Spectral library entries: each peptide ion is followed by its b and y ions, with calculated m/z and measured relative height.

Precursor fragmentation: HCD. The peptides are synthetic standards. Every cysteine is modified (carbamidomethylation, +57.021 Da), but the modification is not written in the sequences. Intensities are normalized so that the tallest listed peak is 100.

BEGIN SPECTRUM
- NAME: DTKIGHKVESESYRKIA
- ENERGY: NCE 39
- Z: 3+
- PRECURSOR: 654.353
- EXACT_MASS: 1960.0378
m/z        相対強度       帰属
173.092    3          b3(2+)
203.139    6          y2
217.082    33         b2
325.703    3          y5(2+)
331.234    10         y3
345.177    17         b3
369.219    7          y6(2+)
390.722    19         b7(2+)
440.256    29         b8(2+)
458.261    26         b4
477.256    7          y8(2+)
487.335    10         y4
504.777    4          b9(2+)
515.282    8          b5
541.777    4          y9(2+)
548.293    4          b10(2+)
650.398    17         y5
652.341    16         b6
655.359    25         y11(2+)
723.889    20         y12(2+)
737.430    66         y6
752.399    34         y13(2+)
780.436    8          b7
808.941    29         y14(2+)
866.473    37         y7
872.989    15         y15(2+)
879.960    6          b15(2+)
936.502    5          b16(2+)
953.505    80         y8
1008.547   4          b9
1082.548   100        y9
1181.616   71         y10
1309.711   20         y11
END SPECTRUM

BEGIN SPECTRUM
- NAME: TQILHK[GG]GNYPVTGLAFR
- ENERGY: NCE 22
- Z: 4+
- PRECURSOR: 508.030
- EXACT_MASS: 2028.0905
m/z        相対強度       帰属
175.119    2          y1
197.116    1          y3(2+)
230.114    18         b2
253.658    4          y4(2+)
282.169    4          y5(2+)
298.171    1          b7(3+)
322.187    11         y2
332.692    24         y6(2+)
343.198    5          b3
390.540    2          b9(3+)
393.224    46         y3
422.891    51         b10(3+)
430.753    3          y8(2+)
455.914    11         b11(3+)
489.597    11         b12(3+)
503.775    51         b8(2+)
506.309    17         y4
508.604    11         b13(3+)
546.298    2          b14(3+)
563.330    60         y5
569.306    2          y10(2+)
585.307    35         b9(2+)
593.341    2          b5
600.669    4          y15(3+)
633.833    14         b10(2+)
664.378    100        y6
683.367    34         b11(2+)
733.891    6          b12(2+)
762.402    19         b13(2+)
818.944    3          b14(2+)
1169.606   2          b9
END SPECTRUM

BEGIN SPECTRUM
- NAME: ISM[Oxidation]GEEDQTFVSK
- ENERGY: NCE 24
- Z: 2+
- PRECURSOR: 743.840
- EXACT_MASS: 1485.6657
m/z        相対強度       帰属
147.113    13         y1
201.123    12         b2
234.145    68         y2
333.213    29         y3
348.159    8          b3
405.180    6          b4
480.282    19         y4
534.223    11         b5
581.329    17         y5
643.782    100        y11(2+)
663.265    5          b6
687.298    95         y12(2+)
709.388    13         y6
778.292    5          b7
824.415    26         y7
906.351    6          b8
953.457    42         y8
1007.399   4          b9
1082.500   13         y9
1139.521   75         y10
1154.467   5          b10
1253.535   12         b11
1286.557   12         y11
1373.589   10         y12
END SPECTRUM

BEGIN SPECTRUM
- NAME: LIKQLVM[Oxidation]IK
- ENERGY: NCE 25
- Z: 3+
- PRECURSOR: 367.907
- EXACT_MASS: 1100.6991
m/z        相対強度       帰属
147.113    11         y1
227.175    9          b2
242.168    2          b4(2+)
253.654    3          y4(2+)
260.197    9          y2
298.710    2          b5(2+)
310.196    1          y5(2+)
355.270    3          b3
407.232    42         y3
438.273    100        y7(2+)
483.329    17         b4
494.815    65         y8(2+)
506.301    37         y4
596.413    10         b5
619.385    29         y5
747.443    48         y6
842.517    1          b7
875.538    3          y7
END SPECTRUM

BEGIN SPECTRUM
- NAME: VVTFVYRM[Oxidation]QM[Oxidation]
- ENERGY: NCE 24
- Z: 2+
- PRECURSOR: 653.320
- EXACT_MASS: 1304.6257
m/z        相対強度       帰属
166.053    20         y1
199.144    80         b2
294.112    7          y2
300.192    42         b3
430.194    12         y6(2+)
441.147    10         y3
447.260    37         b4
503.728    12         y7(2+)
546.329    20         b5
554.252    64         y8(2+)
570.797    1          b9(2+)
597.248    35         y4
603.786    7          y9(2+)
709.392    5          b6
760.312    100        y5
859.380    63         y6
865.493    8          b7
1006.448   37         y7
1012.528   6          b8
1107.496   76         y8
1140.587   10         b9
1206.565   2          y9
END SPECTRUM

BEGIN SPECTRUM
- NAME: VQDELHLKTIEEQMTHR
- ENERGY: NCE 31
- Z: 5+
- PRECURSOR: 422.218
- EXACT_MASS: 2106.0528
m/z        相対強度       帰属
156.593    10         y2(2+)
175.119    50         y1
207.116    15         y3(2+)
228.134    11         b2
272.637    6          y4(2+)
312.178    54         y2
336.666    2          y5(2+)
343.161    2          b3
401.187    2          y6(2+)
413.226    100        y3
465.709    11         y7(2+)
508.265    19         y12(3+)
522.251    8          y8(2+)
544.266    72         y4
545.959    3          y13(3+)
572.774    7          y9(2+)
627.316    6          y15(3+)
636.822    9          y10(2+)
672.325    25         y5
693.364    6          y11(2+)
761.893    2          y12(2+)
801.367    18         y6
930.410    21         y7
1043.494   3          y8
1144.542   2          y9
END SPECTRUM

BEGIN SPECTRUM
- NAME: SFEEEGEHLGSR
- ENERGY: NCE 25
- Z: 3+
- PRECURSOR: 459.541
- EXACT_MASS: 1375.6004
m/z        相対強度       帰属
175.119    1          y1
235.108    23         b2
285.161    3          y5(2+)
319.172    10         y3
364.150    3          b3
378.193    9          y7(2+)
432.257    6          y4
442.715    13         y8(2+)
507.236    27         y9(2+)
569.315    7          y5
571.757    100        y10(2+)
645.291    6          y11(2+)
755.379    4          y7
884.422    3          y8
END SPECTRUM

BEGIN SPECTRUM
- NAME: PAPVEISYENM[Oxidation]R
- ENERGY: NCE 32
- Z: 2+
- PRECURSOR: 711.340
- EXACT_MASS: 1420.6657
m/z        相対強度       帰属
169.097    57         b2
175.119    9          y1
266.150    13         b3
365.218    11         b4
436.197    11         y3
494.261    19         b5
565.240    13         y4
607.345    5          b6
627.295    94         y10(2+)
662.814    11         y11(2+)
728.303    32         y5
815.335    100        y6
928.419    58         y7
1057.462   95         y8
1156.530   27         y9
1253.583   40         y10
1324.620   5          y11
END SPECTRUM

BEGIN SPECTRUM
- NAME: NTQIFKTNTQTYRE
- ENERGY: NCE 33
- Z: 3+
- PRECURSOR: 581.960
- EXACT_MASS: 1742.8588
m/z        相対強度       帰属
148.060    9          y1
216.098    59         b2
284.640    3          y4(2+)
304.162    12         y2
344.156    29         b3
348.669    2          y5(2+)
399.193    3          y6(2+)
417.229    1          b7(2+)
457.241    11         b4
467.225    32         y3
524.775    1          b9(2+)
568.273    100        y4
570.786    79         y9(2+)
644.320    98         y10(2+)
696.331    49         y5
700.862    68         y11(2+)
732.404    1          b6
764.891    30         y12(2+)
797.379    34         y6
798.910    10         b13(2+)
815.415    7          y13(2+)
833.452    5          b7
911.422    39         y7
947.495    1          b8
1012.469   85         y8
1140.564   23         y9
1287.633   17         y10
END SPECTRUM

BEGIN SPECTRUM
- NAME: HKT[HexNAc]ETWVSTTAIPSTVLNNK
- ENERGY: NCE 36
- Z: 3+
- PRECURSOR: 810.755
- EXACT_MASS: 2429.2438
m/z        相対強度       帰属
147.113    4          y1
261.156    5          y2
375.199    15         y3
436.745    6          y8(2+)
488.283    23         y4
688.399    7          y6
775.431    6          y7
872.484    100        y8
985.568    7          y9
END SPECTRUM